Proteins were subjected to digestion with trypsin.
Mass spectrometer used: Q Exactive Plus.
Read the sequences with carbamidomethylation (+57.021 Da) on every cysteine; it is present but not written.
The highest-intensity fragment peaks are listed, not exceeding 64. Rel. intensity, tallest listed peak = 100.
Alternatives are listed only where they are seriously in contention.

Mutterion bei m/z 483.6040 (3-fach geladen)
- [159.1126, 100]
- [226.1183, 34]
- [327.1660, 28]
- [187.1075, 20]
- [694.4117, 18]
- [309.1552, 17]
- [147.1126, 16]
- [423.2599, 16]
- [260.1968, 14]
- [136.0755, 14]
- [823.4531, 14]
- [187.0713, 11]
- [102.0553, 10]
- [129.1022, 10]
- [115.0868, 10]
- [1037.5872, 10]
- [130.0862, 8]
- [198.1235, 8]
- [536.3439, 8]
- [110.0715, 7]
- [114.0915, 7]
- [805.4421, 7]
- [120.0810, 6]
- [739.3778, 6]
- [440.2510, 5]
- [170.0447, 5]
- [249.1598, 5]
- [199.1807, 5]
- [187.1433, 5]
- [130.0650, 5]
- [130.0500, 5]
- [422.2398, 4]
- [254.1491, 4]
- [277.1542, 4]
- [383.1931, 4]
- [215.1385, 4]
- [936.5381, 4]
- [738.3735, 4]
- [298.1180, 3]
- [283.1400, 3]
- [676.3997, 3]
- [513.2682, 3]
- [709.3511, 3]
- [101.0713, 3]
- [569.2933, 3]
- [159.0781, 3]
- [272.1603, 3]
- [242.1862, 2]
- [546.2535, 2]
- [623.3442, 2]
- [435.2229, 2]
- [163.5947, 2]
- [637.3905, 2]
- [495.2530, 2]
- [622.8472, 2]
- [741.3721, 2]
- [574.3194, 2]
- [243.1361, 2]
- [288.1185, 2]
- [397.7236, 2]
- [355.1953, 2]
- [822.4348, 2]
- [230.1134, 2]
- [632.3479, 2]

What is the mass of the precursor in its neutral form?
Take the m/z, subtract 1.00728, multiply what remains by 3, and you get 1447.790 Da.

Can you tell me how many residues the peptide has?
The peptide has 13 residues.

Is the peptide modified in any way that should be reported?
Nope.

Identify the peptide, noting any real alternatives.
{"SVPQTLEGTLYLK": "99%"}

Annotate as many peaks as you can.
101.07 is imm Q, 102.06 is imm E, 129.10 is y1-H2O, 130.09 is y1-NH3, 136.08 is imm Y, 147.11 is y1, 159.08 is GT internal, 159.11 is a2, 187.07 is EG internal, 187.11 is b2, 187.14 is TL-CO internal, 198.12 is PQ-CO internal, 215.14 is TL internal, 226.12 is PQ internal, 230.11 is QT internal, 242.19 is y2-H2O, 243.14 is LE internal, 249.16 is LY-CO internal, 254.15 is GTL-H2O internal, 260.20 is y2, 272.16 is GTL internal, 277.15 is LY internal, 288.12 is EGT internal, 309.16 is PQT-H2O internal, 327.17 is PQT internal, 423.26 is y3, 435.22 is GTLY internal, 440.25 is PQTL internal, 495.25 is b5-H2O, 513.27 is b5, 536.34 is y4, 569.29 is PQTLE internal, 574.32 is y10-H2O²⁺, 622.85 is y11-H2O²⁺, 623.34 is y11-NH3²⁺, 637.39 is y5, 676.40 is y6-H2O, 694.41 is y6, 805.44 is y7-H2O, 823.45 is y7, 936.54 is y8, 1037.59 is y9